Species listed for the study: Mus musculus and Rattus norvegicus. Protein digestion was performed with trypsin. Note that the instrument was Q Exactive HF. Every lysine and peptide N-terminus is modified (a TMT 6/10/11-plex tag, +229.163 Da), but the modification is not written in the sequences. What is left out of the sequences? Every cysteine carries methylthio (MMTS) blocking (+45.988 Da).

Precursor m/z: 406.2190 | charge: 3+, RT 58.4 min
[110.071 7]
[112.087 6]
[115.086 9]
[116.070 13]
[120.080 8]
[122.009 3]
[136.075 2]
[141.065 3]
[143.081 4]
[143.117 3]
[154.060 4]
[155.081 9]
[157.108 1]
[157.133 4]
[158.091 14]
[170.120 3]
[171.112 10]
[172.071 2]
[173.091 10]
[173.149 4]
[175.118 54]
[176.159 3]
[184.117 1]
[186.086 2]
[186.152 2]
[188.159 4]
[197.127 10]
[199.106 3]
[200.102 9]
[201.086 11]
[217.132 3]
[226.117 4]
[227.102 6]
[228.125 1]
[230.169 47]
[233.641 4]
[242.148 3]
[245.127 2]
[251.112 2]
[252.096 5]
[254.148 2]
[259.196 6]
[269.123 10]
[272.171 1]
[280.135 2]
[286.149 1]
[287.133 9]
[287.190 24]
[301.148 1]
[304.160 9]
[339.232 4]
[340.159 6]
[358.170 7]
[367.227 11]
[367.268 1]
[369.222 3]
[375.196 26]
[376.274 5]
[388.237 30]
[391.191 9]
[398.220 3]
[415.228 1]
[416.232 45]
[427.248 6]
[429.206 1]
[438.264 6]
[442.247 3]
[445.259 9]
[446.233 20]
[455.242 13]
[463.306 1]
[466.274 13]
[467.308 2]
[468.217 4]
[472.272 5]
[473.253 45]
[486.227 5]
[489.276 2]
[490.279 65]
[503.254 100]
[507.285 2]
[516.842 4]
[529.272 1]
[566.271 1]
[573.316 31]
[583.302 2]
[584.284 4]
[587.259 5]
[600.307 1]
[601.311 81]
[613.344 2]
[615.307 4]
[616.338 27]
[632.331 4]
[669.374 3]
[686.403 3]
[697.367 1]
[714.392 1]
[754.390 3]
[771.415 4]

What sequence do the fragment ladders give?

Converting the precursor at m/z 406.2190 (3+) to neutral mass gives 1215.635 Da.

y ladder from the C-terminus, baseline water + proton = 19.018:
y1 175.118: +156.100 = R
y2 304.160: +129.042 = E
y3 375.196: +71.036 = A
y4 446.233: +71.037 = A
y5 503.254: +57.021 = G
y6 616.338: +113.084 = L/I
Mass difference, last y ion to MH+: 600.30 = a gap, not read here

Reading from the N-terminal end, the b series starts at a proton (1.007):
b1 287.190: +286.183 = G with the terminal +229.16
b2 416.232: +129.042 = E
b3 473.253: +57.021 = G
b4 601.311: +128.058 = Q
b5 714.392: +113.081 = L/I
b6 771.415: +57.023 = G

The peptide assignment is GEGQLGAAER, for which the calculated mass is 1215.641 Da. Telling L from I takes more than these masses.

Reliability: near certain, 99%
Fragment matches: [(112.087, "immonium R-17"), (115.086, "int(AA-28)"), (143.081, "int(AA)"), (143.117, "int(LG-28)"), (157.108, "y1-18"), (158.091, "y1-17"), (171.112, "int(LG)"), (173.091, "int(AE-28)"), (175.118, "y1"), (186.086, "int(GQ)"), (200.102, "int(GAA)"), (201.086, "int(AE)"), (230.169, "cleaved tag"), (242.148, "int(QL)"), (259.196, "a1"), (286.149, "y2-18"), (287.133, "y2-17"), (287.190, "b1"), (304.160, "y2"), (358.170, "y3-17"), (375.196, "y3"), (388.237, "a2"), (398.220, "b2-18"), (416.232, "b2"), (429.206, "y4-17"), (445.259, "a3"), (446.233, "y4"), (455.242, "b3-18"), (473.253, "b3"), (486.227, "y5-17"), (503.254, "y5"), (573.316, "a4"), (583.302, "b4-18"), (584.284, "b4-17"), (601.311, "b4"), (616.338, "y6"), (686.403, "a5"), (697.367, "b5-17"), (714.392, "b5"), (754.390, "b6-17"), (771.415, "b6")]